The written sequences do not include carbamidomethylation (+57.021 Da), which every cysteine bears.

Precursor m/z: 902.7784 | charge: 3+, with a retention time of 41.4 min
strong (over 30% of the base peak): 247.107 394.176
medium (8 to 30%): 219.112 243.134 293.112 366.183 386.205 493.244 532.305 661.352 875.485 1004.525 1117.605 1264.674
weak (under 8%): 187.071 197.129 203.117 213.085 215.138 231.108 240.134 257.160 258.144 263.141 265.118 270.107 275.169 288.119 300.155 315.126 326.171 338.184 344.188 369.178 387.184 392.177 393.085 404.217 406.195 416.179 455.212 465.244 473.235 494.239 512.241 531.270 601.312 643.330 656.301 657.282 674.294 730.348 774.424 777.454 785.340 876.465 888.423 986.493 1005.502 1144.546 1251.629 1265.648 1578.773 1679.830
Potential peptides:
  [Delta:H(2)C(2)]-YGFVYELETGEQFLETIEKEQK (confidence 0.90)
PTMs: an acetaldehyde adduct on the N-terminus | Theoretical neutral mass: 2705.3112 Da | Precursor mass error: +0.8 ppm | Matched intensity: 76% | Bond coverage: 16 of 21 | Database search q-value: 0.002 | Source protein: Phosducin (Pdc, Q9QW08) | Position in protein: 109-130 | Taxon: Mus musculus | Observed mass: 2705.313 Da | Order not fixed by the main ion series: Y1-G2, L7-E8, G10-Q12, Q21-K22
Labelled peaks: 187.07 [internal GE], 197.13 [internal TI-H2O], 215.14 [internal TI], 219.11 [a2], 243.13 [internal EL], 247.11 [b2], 257.16 [y2-H2O], 258.14 [y2-NH3], 265.12 [internal YE-CO], 270.11 [internal ETG-H2O], 275.17 [y2], 288.12 [internal ETG], 293.11 [internal YE], 315.13 [internal GEQ], 366.18 [a3], 386.21 [y3-H2O], 387.18 [y3-NH3], 392.18 [internal VYE], 394.18 [b3], 404.22 [y3], 406.20 [internal YEL], 416.18 [internal TGEQ], 493.24 [b4], 532.31 [y4], 643.33 [y5-H2O], 656.30 [b5], 661.35 [y5], 774.42 [y6], 785.34 [b6], 875.49 [y7], 1004.53 [y8], 1117.61 [y9], 1264.67 [y10], 1578.77 [y13], 1679.83 [y14]

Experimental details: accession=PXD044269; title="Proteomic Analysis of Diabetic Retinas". The sample analysed here came from Mus musculus. Recorded for this sample: strain: C57BL/6J; material: retina; extract: global proteome (no glycan enrichment). Proteolysis was carried out with trypsin. The instrument was LTQ Orbitrap Velos, and the fragmentation method was HCD.